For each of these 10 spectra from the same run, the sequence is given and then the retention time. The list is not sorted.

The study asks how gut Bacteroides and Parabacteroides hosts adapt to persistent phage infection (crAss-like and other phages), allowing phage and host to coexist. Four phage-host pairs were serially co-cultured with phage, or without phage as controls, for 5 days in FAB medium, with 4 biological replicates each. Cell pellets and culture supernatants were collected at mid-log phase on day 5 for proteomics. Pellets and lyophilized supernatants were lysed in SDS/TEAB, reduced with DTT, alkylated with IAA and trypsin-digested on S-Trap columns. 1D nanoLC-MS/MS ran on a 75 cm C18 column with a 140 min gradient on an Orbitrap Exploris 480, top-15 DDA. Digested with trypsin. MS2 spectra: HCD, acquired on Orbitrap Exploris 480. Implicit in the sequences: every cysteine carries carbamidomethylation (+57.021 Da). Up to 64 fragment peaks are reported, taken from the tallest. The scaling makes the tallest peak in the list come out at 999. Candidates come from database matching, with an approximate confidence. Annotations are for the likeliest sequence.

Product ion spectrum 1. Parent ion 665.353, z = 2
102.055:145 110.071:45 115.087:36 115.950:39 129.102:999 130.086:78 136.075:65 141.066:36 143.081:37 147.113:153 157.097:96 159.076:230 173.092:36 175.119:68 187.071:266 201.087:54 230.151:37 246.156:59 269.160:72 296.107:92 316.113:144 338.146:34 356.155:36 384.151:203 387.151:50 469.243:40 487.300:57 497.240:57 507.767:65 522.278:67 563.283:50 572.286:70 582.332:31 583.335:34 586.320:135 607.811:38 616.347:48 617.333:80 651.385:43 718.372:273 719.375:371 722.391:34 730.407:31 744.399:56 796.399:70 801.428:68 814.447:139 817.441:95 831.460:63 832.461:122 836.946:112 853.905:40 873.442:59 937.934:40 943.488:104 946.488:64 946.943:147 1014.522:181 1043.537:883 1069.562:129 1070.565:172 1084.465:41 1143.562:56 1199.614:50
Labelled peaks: 102.06: imm E; 141.07: b2-H2O; 159.08: b2; 175.12: y1; 246.16: y2; 269.16: b3-H2O; 586.32: y10 2+; 730.41: y6; 817.44: y7; 946.49: y8; 1043.54: y9
Possible peptides: {"GTKPESLIEEAR": "99%"}
Looks chimeric with: DAEAEYNKYVK/2 at m/z 665.32, with 147.11: y1; 187.07: b2; 316.11: b3; 387.15: b4; 651.39: y5; 814.45: y6; 943.49: y7; 1014.52: y8; 1084.47: b9; 1143.56: y9
Eluted at 45.8 min

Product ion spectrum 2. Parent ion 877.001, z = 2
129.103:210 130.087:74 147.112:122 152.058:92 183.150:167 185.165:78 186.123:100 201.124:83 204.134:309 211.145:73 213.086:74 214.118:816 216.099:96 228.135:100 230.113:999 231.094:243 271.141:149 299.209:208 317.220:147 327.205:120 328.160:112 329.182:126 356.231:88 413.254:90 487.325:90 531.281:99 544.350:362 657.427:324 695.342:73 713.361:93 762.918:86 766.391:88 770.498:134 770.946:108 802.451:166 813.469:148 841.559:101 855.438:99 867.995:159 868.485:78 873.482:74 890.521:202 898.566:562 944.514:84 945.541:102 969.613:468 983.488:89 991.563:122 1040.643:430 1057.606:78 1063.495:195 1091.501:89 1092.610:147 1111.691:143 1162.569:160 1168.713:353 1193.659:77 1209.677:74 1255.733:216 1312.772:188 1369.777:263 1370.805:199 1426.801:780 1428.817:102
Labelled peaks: 129.10: y1-H2O; 130.09: y1-NH3; 147.11: y1; 186.12: a3; 204.13: y2; 214.12: b3; 216.10: internal SGA; 228.14: internal IGG; 271.14: internal GAAA; 299.21: y3-H2O; 317.22: y3; 327.21: b4; 487.33: y5; 544.35: y6; 657.43: y7; 695.34: b10-H2O; 713.36: b10; 766.39: b11-H2O; 841.56: y9; 855.44: b12; 868.00: prec-H2O 2+; 868.49: prec-NH3 2+; 898.57: y10; 969.61: y11; 983.49: b14; 1040.64: y12; 1111.69: y13; 1168.71: y14; 1209.68: b16; 1255.73: y15; 1312.77: y16; 1369.78: y17; 1426.80: y18
Possible peptides: {"GGVIGGGSGAAAGAIIGGLIGK": "99%"}
Eluted at 102.7 min

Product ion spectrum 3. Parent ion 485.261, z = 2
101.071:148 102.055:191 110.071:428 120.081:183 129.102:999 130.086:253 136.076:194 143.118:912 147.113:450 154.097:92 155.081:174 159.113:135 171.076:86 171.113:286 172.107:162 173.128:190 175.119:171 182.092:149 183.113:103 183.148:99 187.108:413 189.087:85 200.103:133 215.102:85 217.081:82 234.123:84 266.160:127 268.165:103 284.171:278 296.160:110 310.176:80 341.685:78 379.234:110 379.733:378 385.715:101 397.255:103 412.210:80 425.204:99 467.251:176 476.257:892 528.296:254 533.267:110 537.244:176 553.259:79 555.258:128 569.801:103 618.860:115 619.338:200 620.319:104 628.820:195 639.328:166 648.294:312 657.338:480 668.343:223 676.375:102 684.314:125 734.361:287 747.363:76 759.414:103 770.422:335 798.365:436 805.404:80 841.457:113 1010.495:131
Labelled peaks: 101.07: a1; 102.06: imm E; 110.07: imm H; 129.10: y1-H2O; 130.09: y1-NH3; 147.11: y1; 172.11: a2; 182.09: b2-H2O; 200.10: b2; 266.16: y2-H2O; 284.17: y2; 296.16: b3-NH3; 385.72: y6 2+; 397.26: y3; 412.21: b7 2+; 425.20: b4-NH3; 476.26: prec-H2O 2+; 528.30: y4; 555.26: b5-H2O; 639.33: y5-H2O; 657.34: y5; 668.34: b6-H2O; 770.42: y6; 805.40: b7-H2O; 841.46: y7
Possible peptides: {"QAIEMLHK": "99%"}
Eluted at 41.3 min

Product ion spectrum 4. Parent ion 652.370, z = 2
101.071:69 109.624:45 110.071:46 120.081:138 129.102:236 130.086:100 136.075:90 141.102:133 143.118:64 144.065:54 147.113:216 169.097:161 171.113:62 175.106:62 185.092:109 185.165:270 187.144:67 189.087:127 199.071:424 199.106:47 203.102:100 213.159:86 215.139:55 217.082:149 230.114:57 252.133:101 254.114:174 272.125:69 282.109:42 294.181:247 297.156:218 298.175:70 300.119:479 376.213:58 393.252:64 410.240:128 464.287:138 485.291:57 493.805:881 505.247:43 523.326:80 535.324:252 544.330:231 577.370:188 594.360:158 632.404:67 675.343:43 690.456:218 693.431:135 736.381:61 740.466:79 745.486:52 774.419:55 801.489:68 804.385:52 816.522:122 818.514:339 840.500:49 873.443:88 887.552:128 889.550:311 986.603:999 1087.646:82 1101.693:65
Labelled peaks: 101.07: imm Q; 120.08: imm F; 129.10: y1-H2O; 130.09: y1-NH3; 141.10: internal PA-CO; 143.12: internal AV-CO; 147.11: y1; 169.10: internal PA; 171.11: internal AV; 189.09: a2; 199.07: b2-H2O; 199.11: internal TP; 217.08: b2; 294.18: y2; 297.16: internal PAQ; 300.12: b3-H2O; 393.25: y3; 410.24: internal PAQI; 464.29: y4; 485.29: y9-NH3 2+; 493.81: y9 2+; 523.33: internal PAQII; 535.32: y10-H2O 2+; 544.33: y10 2+; 577.37: y5; 594.36: internal PAQIIA; 690.46: y6; 801.49: y7-NH3; 818.51: y7; 889.55: y8; 986.60: y9; 1087.65: y10
Possible peptides: {"DTTPAQIIAVFK": "99%"}
Looks chimeric with: TTLTAAITTVLAK/2 at m/z 652.40, with 203.10: b2; 745.49: y7; 816.52: y8; 887.55: y9; 1101.69: y11
Eluted at 100.0 min

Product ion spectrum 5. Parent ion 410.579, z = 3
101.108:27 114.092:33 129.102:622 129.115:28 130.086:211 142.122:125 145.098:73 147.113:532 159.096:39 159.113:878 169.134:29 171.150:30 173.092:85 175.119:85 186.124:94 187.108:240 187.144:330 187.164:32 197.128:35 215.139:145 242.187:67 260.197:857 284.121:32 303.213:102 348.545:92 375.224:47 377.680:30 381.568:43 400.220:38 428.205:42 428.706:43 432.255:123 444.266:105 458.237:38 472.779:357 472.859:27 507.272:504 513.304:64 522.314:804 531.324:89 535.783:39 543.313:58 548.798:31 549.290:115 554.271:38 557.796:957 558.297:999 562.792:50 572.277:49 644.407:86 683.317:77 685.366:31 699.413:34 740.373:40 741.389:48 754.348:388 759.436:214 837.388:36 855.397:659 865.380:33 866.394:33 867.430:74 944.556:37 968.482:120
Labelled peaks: 101.11: imm K; 129.12: imm R; 159.11: a2; 175.12: y1; 187.11: b2; 303.21: y2; 348.55: y9 3+; 381.57: y10 3+; 400.22: internal VGKD; 432.26: y3; 444.27: y7 2+; 472.78: y8 2+; 522.31: y9 2+; 531.32: y4; 644.41: y5; 759.44: y6; 944.56: y8
Possible peptides: {"SVVGKDLVEKR": "99%"}
Looks chimeric with: ITAERNPADLK/3 at m/z 409.89, with 147.11: y1; 215.14: b2; 260.20: y2; 375.22: y3; 543.31: y5; 685.37: b6; 968.48: b9
Eluted at 38.4 min

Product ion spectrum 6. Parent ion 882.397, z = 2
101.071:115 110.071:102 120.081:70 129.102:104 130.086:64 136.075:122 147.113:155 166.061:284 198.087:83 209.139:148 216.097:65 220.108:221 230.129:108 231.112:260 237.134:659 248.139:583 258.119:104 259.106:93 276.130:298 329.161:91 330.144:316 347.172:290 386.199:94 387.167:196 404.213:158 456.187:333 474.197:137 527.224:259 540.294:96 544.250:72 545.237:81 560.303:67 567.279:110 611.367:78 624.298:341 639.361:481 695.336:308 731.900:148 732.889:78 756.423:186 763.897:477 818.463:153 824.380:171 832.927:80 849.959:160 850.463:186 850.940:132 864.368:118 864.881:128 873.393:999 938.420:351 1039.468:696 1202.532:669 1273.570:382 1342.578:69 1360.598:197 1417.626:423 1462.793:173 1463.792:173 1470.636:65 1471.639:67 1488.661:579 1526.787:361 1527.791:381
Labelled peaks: 101.07: a1; 120.08: imm F; 129.10: y1-H2O; 130.09: y1-NH3; 136.08: imm Y; 147.11: y1; 198.09: internal TN-H2O; 216.10: internal TN; 248.14: a2; 259.11: b2-NH3; 329.16: b3-H2O; 330.14: b3-NH3; 347.17: b3; 386.20: y3-H2O; 387.17: b4-NH3; 404.21: y3; 474.20: b5-NH3; 544.25: b6-H2O; 545.24: b6-NH3; 567.28: y4; 624.30: y5; 695.34: y6; 824.38: y7; 873.39: prec-H2O 2+; 938.42: y8; 1039.47: y9; 1202.53: y10; 1273.57: y11; 1342.58: b13-H2O; 1417.63: y13; 1470.64: b14-H2O; 1471.64: b14-H2O iso1
Possible peptides: {"QFAGSAYTNEAGYQEK": "99%"}
Eluted at 49.7 min

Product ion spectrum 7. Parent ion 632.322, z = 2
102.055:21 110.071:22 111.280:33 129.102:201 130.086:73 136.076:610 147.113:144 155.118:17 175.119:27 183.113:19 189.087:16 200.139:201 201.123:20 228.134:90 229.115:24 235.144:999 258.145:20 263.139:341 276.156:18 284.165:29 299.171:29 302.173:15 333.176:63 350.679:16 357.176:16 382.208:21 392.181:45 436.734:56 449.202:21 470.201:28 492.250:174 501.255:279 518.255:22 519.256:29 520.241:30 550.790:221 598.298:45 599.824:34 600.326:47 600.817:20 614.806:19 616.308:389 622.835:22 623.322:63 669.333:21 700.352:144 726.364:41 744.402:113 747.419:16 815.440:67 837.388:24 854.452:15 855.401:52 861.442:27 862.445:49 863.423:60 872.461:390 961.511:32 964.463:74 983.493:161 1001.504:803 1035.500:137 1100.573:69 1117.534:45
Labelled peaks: 102.06: imm E; 129.10: y1-H2O; 130.09: y1-NH3; 136.08: imm Y; 147.11: y1; 200.14: internal AK; 235.14: a2; 258.15: y2-H2O; 263.14: b2; 276.16: y2; 333.18: y3; 357.18: internal VEGA; 392.18: b3; 436.73: y8 2+; 449.20: b4; 470.20: internal PWGE; 492.25: y9-H2O 2+; 501.26: y9 2+; 519.26: y4; 520.24: b5; 550.79: y10 2+; 598.30: y5-H2O; 616.31: y5; 623.32: prec-H2O 2+; 744.40: y6; 815.44: y7; 854.45: y8-H2O; 872.46: y8; 983.49: y9-H2O; 1001.50: y9; 1100.57: y10; 1117.53: b10
Possible peptides: {"YVEGAKPWGEK": "99%"}
Eluted at 41.2 min

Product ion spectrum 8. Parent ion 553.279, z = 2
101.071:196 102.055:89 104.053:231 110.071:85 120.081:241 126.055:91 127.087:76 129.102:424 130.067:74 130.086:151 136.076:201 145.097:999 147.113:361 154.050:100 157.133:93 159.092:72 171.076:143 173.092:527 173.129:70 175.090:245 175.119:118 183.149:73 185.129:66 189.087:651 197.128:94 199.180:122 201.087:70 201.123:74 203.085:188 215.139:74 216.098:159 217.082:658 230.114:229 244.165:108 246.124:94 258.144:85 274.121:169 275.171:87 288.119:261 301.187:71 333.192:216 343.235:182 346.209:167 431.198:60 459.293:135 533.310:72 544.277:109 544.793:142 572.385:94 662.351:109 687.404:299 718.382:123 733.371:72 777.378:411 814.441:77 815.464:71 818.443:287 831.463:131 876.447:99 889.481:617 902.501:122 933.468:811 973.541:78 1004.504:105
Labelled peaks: 102.06: imm E; 129.10: y1-H2O; 130.09: y1-NH3; 145.10: a2; 147.11: y1; 159.09: imm W; 173.09: b2; 230.11: b3; 333.19: y2; 533.31: y4; 544.28: prec-H2O 2+; 662.35: y5; 777.38: y6; 876.45: y7; 933.47: y8; 1004.50: y9
Possible peptides: {"TAGVDESIWK": "99%"}
Looks chimeric with: MAALM[Oxidation]EVPVK/2 at m/z 552.79, with 203.09: b2; 274.12: b3; 343.24: y3; 718.38: y6; 831.46: y7; 902.50: y8; 973.54: y9
Eluted at 59.6 min

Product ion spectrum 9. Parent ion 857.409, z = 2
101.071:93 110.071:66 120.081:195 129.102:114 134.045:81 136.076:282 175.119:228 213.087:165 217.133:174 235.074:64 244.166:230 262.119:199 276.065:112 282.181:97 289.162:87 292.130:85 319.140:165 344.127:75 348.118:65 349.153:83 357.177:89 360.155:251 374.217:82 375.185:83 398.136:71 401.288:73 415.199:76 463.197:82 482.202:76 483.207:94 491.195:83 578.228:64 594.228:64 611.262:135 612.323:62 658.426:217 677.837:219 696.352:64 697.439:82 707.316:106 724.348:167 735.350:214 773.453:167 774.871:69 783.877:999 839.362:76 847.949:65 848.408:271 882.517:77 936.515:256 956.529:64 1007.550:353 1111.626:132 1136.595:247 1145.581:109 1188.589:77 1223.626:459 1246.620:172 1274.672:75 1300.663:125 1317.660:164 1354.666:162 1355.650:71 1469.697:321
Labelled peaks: 120.08: imm F; 136.08: imm Y; 175.12: y1; 213.09: internal PD; 217.13: a2; 344.13: internal PDM; 360.16: b3; 401.29: y3; 463.20: a4; 491.20: b4; 578.23: b5; 658.43: y5; 677.84: y11 2+; 735.35: y12 2+; 773.45: y6; 774.87: y13-H2O 2+; 783.88: y13 2+; 848.41: prec-H2O 2+; 936.52: y7; 1007.55: y8; 1136.60: y9; 1223.63: y10; 1354.67: y11; 1469.70: y12
Possible peptides: {"FPDMSEAYDKELIR": "99%"}
Looks chimeric with: M[Oxidation]SYATSDENIVEAIR/2 at m/z 857.90, with 235.07: b2; 398.14: b3; 1145.58: y10; 1246.62: y11; 1317.66: y12
Eluted at 73.3 min

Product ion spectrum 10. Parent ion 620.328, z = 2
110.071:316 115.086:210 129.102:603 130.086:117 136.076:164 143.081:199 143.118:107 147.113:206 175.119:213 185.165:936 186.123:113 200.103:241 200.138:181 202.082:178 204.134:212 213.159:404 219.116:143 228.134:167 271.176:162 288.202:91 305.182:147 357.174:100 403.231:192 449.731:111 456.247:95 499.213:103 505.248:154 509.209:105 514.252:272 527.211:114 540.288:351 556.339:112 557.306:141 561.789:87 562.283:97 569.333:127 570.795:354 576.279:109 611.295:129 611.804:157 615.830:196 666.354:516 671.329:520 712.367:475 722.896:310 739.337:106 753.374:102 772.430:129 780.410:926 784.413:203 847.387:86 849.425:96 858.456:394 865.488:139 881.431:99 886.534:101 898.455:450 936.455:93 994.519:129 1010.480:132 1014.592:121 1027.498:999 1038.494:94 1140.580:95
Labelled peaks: 110.07: imm H; 185.17: a2; 200.14: internal NL-CO; 213.16: b2; 228.13: internal NL; 357.17: internal IEN; 403.23: y3; 449.73: y7 2+; 456.25: b4; 505.25: y8-H2O 2+; 514.25: y8 2+; 540.29: y4; 561.79: b9 2+; 562.28: y9-NH3 2+; 569.33: b5; 570.80: y9 2+; 671.33: y5; 784.41: y6; 881.43: y7-NH3; 898.46: y7; 1010.48: y8-NH3; 1027.50: y8; 1140.58: y9
Possible peptides: {"VIENLMHREV": "99%"}
Eluted at 50.6 min